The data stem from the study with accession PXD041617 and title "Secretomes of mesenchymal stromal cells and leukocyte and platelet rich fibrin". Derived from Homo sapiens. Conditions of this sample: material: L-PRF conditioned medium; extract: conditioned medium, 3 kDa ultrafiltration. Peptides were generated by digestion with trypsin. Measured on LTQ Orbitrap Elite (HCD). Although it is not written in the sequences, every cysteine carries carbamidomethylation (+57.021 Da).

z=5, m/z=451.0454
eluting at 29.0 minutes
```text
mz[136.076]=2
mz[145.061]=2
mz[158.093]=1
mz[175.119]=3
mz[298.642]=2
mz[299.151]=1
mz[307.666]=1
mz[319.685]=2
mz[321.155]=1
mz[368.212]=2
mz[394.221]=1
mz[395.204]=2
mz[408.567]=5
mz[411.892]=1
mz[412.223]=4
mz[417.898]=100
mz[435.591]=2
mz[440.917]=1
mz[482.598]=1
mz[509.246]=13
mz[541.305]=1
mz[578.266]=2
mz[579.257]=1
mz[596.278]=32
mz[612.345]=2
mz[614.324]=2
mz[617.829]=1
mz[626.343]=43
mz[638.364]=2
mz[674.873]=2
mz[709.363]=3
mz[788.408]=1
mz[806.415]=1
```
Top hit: KREEAPSLRP[+15.9949]APPPISGGGYR (very low) or KREEAP[+15.9949]SLRPAPPPISGGGYR (very low)
Neutral mass: 2250.191 Da
Ions assigned (best match):
```text
mz[136.076]=2 "Y immonium"
mz[145.061]=2 "int(SG)"
mz[158.093]=1 "y1-NH3"
mz[175.119]=3 "y1"
mz[298.642]=2 "y6 2+"
mz[299.151]=1 "b5-NH3 2+"
mz[307.666]=1 "b5 2+"
mz[319.685]=2 "none"
mz[321.155]=1 "y2-NH3"
mz[368.212]=2 "none"
mz[394.221]=1 "b10 3+"
mz[395.204]=2 "y3"
mz[408.567]=5 "none"
mz[411.892]=1 "none"
mz[412.223]=4 "none"
mz[417.898]=100 "b11 3+"
mz[435.591]=2 "none"
mz[440.917]=1 "none"
mz[482.598]=1 "b13 3+"
mz[509.246]=13 "y5"
mz[541.305]=1 "none"
mz[578.266]=2 "y6-H2O"
mz[579.257]=1 "y6-NH3"
mz[596.278]=32 "y6"
mz[612.345]=2 "none"
mz[614.324]=2 "b5"
mz[617.829]=1 "b11-NH3 2+"
mz[626.343]=43 "b11 2+"
mz[638.364]=2 "int(PSLRP[+15.9949]A)"
mz[674.873]=2 "b12 2+"
mz[709.363]=3 "y7"
mz[788.408]=1 "y8-H2O"
mz[806.415]=1 "y8"
```